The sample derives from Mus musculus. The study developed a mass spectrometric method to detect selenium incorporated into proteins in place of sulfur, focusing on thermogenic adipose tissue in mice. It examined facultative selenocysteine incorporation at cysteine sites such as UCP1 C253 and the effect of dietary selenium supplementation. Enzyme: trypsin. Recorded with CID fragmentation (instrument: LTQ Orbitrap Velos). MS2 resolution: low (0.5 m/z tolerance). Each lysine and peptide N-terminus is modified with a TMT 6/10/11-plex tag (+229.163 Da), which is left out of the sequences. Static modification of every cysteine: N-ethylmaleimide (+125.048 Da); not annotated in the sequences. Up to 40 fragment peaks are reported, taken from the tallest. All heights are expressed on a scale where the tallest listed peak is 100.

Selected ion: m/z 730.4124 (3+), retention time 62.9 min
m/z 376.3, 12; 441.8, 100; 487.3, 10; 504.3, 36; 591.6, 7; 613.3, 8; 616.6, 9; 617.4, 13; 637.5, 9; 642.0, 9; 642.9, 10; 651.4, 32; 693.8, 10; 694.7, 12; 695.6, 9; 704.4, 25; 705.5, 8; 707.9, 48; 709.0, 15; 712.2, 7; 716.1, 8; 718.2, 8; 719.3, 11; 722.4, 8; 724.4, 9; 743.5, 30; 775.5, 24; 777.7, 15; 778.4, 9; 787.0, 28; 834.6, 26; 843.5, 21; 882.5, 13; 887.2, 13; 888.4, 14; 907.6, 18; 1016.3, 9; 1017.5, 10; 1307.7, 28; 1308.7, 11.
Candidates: {"RAYFN[+0.9840]GQSFIASIQK": 0.98}
Modifications: deamidation on N5
Formula: C95[13C]8H159N23[15N]2O27
Mass error: +4.9 ppm
Bond coverage: 8 of 14
Protein match: Laminin subunit alpha-4 (Lama4, P97927)
Taxon: Mus musculus
Stretches of unproven order: R1-F4, G6-F9
Peak assignments: y1 (376.3), b5++ (441.8), y2-NH3 (487.3), y2 (504.3), y3 (617.4), b9++ (651.4), y4 (704.4), y4 isotope (705.5), b10++ (707.9), y11++ (712.2), p-H2O+++ (724.4), b11++ (743.5), y5 (775.5), b12-NH3++ or b12-H2O++ (778.4), b12++ (787.0), b13-H2O++ (834.6), b13++ (843.5), b5 (882.5), y6 (888.4), b14++ (907.6), y10 (1307.7), y10 isotope (1308.7)